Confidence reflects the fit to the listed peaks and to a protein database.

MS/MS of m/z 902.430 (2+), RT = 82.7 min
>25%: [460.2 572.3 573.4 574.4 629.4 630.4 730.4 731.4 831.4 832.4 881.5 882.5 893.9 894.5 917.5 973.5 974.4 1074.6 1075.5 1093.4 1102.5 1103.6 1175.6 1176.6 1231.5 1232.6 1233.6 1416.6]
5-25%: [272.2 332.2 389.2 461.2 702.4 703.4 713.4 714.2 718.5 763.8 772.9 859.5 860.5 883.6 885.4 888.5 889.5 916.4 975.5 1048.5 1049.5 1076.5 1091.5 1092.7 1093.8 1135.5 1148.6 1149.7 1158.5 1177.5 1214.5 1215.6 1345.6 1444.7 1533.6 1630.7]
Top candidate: FIQAIEEGGETGPNWR (0.99)
Theoretical neutral mass: 1802.8588 Da; Share of listed intensity explained: 49%; Bond coverage: 11 of 15; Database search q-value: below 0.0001; Protein match: ENTH domain-containing protein (AB1Y20_023036, A0AB34JD78); Order not fixed by the main ion series: F1-I2, P13-R16
What each peak is: 1232.6 (b12); 629.4 (y5); 573.4 (b5); 730.4 (y6); 572.3 (y4); 973.5 (y9); 1231.5 (y11); 1074.6 (b10); 1233.6 (b12 13C); 460.2 (b4); 1175.6 (b11); 574.4 (b5 13C); 1102.5 (y10); 917.5 (a9); 831.4 (b7); 888.5 (b8); 916.4 (y8); 1215.6 (b12-NH3); 860.5 (a8); 772.9 (y14++); 1214.5 (y11-NH3 or b12-H2O); 859.5 (y7); 702.4 (b6); 389.2 (b3); 713.4 (y6-NH3); 1158.5 (b11-NH3)

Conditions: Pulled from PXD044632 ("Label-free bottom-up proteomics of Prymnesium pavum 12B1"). Material from Prymnesium parvum was analysed. Conditions of this sample: strain: 12B1; material: lyophilized cell pellet; extract: tryptic peptides (urea/SDS lysate). Peptides were produced with trypsin as the protease. The measurements used Orbitrap Fusion as the mass spectrometer and CID for fragmentation. Fragment masses are of low resolution, good to about 0.5 m/z.